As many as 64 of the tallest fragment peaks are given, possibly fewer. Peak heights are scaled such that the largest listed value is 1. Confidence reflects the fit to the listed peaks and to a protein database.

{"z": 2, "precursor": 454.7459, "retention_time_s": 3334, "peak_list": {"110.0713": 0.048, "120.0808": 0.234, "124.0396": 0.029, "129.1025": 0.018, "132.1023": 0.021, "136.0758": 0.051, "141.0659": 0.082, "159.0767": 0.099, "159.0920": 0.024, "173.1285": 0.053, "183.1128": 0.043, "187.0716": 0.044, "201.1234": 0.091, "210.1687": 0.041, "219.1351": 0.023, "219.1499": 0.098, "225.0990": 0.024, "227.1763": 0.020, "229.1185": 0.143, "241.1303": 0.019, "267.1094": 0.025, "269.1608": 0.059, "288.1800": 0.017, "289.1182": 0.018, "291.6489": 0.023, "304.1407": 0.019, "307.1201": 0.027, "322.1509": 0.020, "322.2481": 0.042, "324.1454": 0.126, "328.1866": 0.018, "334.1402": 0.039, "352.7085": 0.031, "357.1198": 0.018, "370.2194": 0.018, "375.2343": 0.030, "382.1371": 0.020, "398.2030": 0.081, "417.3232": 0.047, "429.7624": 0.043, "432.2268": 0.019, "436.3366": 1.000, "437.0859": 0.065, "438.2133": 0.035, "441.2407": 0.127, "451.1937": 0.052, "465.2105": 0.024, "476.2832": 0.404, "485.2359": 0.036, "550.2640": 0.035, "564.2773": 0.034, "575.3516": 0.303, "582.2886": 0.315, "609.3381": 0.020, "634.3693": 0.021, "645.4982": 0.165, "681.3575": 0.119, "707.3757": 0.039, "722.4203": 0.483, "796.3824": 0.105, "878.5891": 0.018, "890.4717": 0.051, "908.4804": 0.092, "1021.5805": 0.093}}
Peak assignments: immonium F (120.0808) | y1 (132.1023) | a2 (159.0767) | b2 (187.0716) | y2-H2O (201.1234) | y2 (219.1351) | y5²⁺ (288.1800) | b3 (334.1402) | y6-H2O²⁺ (352.7085) | y3 (375.2343) | y4 (476.2832) | y5 (575.3516) | y6 (722.4203) | precursor (908.4804)
Top candidate: GEFVTRSL (prob. 0.99)
PTMs: none
Formula: C40H65N11O13
Precursor mass error: +1.0 ppm
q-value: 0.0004
Source protein: Unconventional myosin-VIIb (MYO7B, Q6PIF6)
Organism: Homo sapiens
Order taken from the database: G1-E2

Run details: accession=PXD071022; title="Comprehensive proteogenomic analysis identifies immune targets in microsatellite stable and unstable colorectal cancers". Sample origin: Homo sapiens. Experimental condition: material: primary tumor tissue (large intestine); clinical group: colorectal adenocarcinoma; extract: HLA class I peptides (W6/32 immunoprecipitation). The peptides were measured without protease digestion. For these measurements the instrument was Orbitrap Ascend.